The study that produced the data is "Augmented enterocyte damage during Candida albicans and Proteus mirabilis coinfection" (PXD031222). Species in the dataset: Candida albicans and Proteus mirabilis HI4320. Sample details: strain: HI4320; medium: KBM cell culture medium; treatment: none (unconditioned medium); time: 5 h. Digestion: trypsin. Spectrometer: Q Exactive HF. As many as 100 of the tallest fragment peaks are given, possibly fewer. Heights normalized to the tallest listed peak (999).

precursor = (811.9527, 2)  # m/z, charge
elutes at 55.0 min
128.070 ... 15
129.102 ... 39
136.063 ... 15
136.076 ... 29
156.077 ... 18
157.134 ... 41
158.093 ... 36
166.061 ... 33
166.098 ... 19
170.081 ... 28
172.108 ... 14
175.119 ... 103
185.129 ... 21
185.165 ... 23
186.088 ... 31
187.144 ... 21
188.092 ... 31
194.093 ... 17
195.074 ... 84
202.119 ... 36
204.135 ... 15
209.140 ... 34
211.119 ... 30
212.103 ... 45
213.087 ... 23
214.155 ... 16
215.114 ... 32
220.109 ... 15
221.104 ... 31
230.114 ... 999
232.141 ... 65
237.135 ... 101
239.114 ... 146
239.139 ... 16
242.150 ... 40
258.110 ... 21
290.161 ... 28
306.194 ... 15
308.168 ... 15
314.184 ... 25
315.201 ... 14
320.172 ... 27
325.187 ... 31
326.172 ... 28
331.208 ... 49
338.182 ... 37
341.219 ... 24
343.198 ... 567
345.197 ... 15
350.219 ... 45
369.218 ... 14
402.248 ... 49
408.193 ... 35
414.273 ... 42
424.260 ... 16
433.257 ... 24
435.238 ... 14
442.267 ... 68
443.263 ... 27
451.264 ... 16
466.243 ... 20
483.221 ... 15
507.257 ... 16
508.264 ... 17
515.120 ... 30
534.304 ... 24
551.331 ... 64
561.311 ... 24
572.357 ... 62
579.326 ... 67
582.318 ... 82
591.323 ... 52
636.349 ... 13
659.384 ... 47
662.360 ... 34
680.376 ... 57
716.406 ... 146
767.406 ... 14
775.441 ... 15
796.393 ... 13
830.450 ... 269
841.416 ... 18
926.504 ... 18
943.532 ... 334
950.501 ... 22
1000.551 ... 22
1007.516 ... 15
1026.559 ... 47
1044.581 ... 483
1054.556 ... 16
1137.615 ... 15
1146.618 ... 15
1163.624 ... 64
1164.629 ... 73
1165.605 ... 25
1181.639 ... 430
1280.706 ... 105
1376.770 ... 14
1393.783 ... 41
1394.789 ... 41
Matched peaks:
y1 +R 175.119
y2 +G 232.141
y3 +V 331.208
y4 +A 402.248
y6 +GL 572.357
y7 +S 659.384
y8 +G 716.406
y9 +N 830.450
y10 +L 943.532
y11 +T 1044.581
y12 +H 1181.639
y12^2 591.323
y13 +V 1280.706
y14 +L 1393.783
b2 +TQ 230.114
b3 +L 343.198
b4 +V 442.267
b5 +H 579.326
b6 +T 680.376
y1-NH3 158.093
y2-NH3 215.114
y3-NH3 314.184
y10-NH3 926.504
y12-H2O 1163.624
y12-H2O^2 582.318
y14-NH3 1376.770
b2-H2O 212.103
b2-NH3 213.087
b3-H2O 325.187
b3-NH3 326.172
b4-H2O 424.260
b5-H2O 561.311
b6-H2O 662.360
b7-H2O 775.441
a2 202.119
a3 315.201
a4 414.273
a5 551.331
int. LA-CO 157.134
int. LA 185.129
int. VH-CO 209.140
int. HT-CO 211.119
int. QL-CO 214.155
int. HT-H2O 221.104
int. VH 237.135
int. HT 239.114
int. QL 242.150
int. VHT-H2O 320.172
int. VHT 338.182
int. QLV 341.219
int. LVH 350.219
int. LVHT 451.264
int. HTLN 466.243
y12-H2O 13C 1164.629
y14 13C 1394.789
Candidate: TQLVHTLNGSGLAVGR (confidence 99%)
PTMs: none
Elemental formula: C69H119N23O22
Error: +0.5 ppm
Bonds covered: 13 of 15
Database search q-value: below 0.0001
Taxon: Proteus mirabilis
Order not fixed by the main ion series: T1-Q2, G11-L12